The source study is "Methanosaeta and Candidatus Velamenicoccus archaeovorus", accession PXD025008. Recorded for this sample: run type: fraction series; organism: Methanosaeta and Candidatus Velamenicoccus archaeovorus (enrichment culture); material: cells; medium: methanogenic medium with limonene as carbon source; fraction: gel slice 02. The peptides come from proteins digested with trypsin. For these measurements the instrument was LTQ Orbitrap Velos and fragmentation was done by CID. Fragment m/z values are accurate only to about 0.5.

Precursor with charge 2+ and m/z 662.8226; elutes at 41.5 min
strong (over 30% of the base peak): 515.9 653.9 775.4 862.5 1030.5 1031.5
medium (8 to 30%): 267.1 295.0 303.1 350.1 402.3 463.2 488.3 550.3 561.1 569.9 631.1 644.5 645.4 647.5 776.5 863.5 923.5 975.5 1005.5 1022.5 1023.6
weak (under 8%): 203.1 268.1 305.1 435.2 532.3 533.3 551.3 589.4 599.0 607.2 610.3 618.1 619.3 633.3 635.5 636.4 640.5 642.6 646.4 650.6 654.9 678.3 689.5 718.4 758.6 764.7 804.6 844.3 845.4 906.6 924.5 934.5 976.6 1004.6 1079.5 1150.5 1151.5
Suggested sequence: DAYLSGANMVGAR (90%)
Calculated mass: 1323.6241 Da; Intensity explained: 56%; Cleavages seen: 11 of 12; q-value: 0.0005
Peak annotations:
mz,ion
303.1,y3
350.1,b3
402.3,y4
435.2,a4
463.2,b4
488.3,y10(2+)
532.3,b5-18
533.3,y5
550.3,b5
551.3,b5+i
569.9,y11(2+)
589.4,b6-18
607.2,b6
647.5,y6
653.9,prec-18(2+)
678.3,b7
718.4,y7
775.4,y8
776.5,y8+i
862.5,y9
863.5,y9+i
923.5,b9
924.5,b9+i
975.5,y10
976.6,y10+i
1004.6,b10-18
1005.5,b10-17
1022.5,b10
1023.6,b10+i
1079.5,b11
1150.5,b12
1151.5,b12+i